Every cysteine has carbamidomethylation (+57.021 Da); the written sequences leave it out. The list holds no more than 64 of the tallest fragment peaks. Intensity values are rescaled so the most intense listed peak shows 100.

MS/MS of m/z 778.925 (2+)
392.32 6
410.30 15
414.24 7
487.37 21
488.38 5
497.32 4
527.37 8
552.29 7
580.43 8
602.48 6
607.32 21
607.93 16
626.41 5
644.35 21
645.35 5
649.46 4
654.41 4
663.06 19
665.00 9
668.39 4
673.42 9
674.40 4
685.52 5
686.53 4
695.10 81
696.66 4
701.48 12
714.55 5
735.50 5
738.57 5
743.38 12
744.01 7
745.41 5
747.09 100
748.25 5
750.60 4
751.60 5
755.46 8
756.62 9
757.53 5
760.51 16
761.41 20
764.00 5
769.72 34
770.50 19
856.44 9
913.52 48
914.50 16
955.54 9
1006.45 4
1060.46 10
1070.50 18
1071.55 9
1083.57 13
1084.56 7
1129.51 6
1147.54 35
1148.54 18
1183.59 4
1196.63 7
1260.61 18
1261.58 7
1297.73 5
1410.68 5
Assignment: APKISM[Oxidation]PDVDLNLK (99%)
Modified residues: oxidation on M6
Formula: C68H117N17O22S
Calculated monoisotopic mass: 1555.8280 Da
Explained intensity: 53%
Bonds covered: 12 of 13
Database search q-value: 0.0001
Assignments: 392.32 b4-H2O, 410.30 b4, 487.37 y4, 488.38 y4 13C, 497.32 b5, 602.48 y5, 626.41 b6-H2O, 644.35 b6, 645.35 b6 13C, 695.10 y12^2, 701.48 y6, 743.38 y13^2, 769.72 prec-H2O^2, 856.44 b8, 913.52 y8, 914.50 y8 13C, 955.54 b9, 1060.46 y9, 1070.50 b10, 1071.55 b10 13C, 1129.51 y10-H2O, 1147.54 y10, 1148.54 y10 13C, 1183.59 b11, 1260.61 y11, 1261.58 y11 13C, 1297.73 b12, 1410.68 b13

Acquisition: Sample details: run type: standard; material: synthetic tryptic peptide pool. The mass spectrometer used was Orbitrap Fusion ETD, with CID as the fragmentation method. The fragment scans are low resolution (about ±0.5 m/z). No biological sample was used; the peptides were synthesised.